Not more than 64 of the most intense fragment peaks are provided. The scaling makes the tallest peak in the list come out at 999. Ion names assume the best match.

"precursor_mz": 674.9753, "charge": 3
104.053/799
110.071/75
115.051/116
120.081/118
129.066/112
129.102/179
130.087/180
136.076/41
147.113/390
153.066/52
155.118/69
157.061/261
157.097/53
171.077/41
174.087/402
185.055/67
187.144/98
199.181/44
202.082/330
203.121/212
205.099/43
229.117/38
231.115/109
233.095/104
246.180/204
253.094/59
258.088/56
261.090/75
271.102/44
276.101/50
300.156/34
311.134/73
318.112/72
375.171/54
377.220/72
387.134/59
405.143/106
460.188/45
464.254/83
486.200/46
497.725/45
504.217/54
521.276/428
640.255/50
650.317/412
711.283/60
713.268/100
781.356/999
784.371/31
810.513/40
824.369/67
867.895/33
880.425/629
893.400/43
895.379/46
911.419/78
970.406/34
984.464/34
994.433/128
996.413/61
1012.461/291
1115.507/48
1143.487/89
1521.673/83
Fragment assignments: 147.113 y1 +K, 246.180 y2 +V, 377.220 y3 +M, 464.254 y4 +S, 521.276 y5 +G, 650.317 y6 +E, 781.356 y7 +M, 880.425 y8 +V, 867.895 y16 2+, 202.082 b2 +NS, 640.255 b6, 711.283 b7 +A, 824.369 b8 +L, 911.419 b9 +S, 1012.461 b10 +T, 1143.487 b11 +M, 129.102 y1-H2O, 130.087 y1-NH3, 497.725 y9-NH3 2+, 185.055 b2-NH3, 271.102 b3-H2O, 893.400 b9-H2O, 994.433 b10-H2O, 174.087 a2, 984.464 a10, 203.121 int. MV-CO, 205.099 int. TM-CO, 231.115 int. MV, 233.095 int. TM, 258.088 int. GSM-H2O, 261.090 int. ME, 276.101 int. GSM, 318.112 int. MEG, 375.171 int. GSMV, 405.143 int. MEGS, 104.053 Imm-M
Best hit: NSSTIDALSTMVMEGSMVK and a sodium ion in place of a proton (+21.982 Da), position not fixed by the fragments (probable, 90%)
Protein: Glyceraldehyde-3-phosphate dehydrogenase 1 (gapA, P09124)
Observed mass: 2021.904 Da

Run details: Source species: Bacillus subtilis subsp. subtilis str. 168. Recorded for this sample: strain: 168. Cleavage enzyme: trypsin. MS instrument: Q Exactive.